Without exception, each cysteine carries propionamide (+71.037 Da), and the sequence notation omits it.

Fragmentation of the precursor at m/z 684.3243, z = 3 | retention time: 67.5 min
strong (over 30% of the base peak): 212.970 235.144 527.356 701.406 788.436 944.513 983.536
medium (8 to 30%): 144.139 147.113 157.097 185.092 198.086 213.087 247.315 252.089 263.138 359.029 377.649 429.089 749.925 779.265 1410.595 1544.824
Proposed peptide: DPDGYCGLGGTGVSCPLGIK
How sure: high
Modified residues: only the fixed ones
Chemical formula: C87H139N23O30S2
Monoisotopic mass: 2049.9500 Da
Explained intensity: 50%
Cleavages seen: 7 of 19
Source protein: Mitochondrial peptide methionine sulfoxide reductase (MSRA, P54149)
Order taken from the database: D1-P2, D3-G7, L8-T11, G12-V13, P16-I19
Fragment annotation:
y1+: 147.113
y5+: 527.356
y6+: 701.406
y7+: 788.436
y9+: 944.513
b2+: 213.087
b7+: 779.265
a2+: 185.092
internal-GV: 157.097

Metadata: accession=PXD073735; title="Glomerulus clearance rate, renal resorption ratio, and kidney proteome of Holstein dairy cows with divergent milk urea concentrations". Organism(s): Bos taurus. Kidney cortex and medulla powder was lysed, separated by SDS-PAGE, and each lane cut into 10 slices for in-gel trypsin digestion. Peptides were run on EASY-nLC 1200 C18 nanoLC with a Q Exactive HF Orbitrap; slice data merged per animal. Conditions of this sample: strain: German Holstein; material: kidney cortex and medulla; medium: total mixed ration, 15% crude protein. Proteolytic enzyme: trypsin. What were the spectra measured on? Q Exactive HF.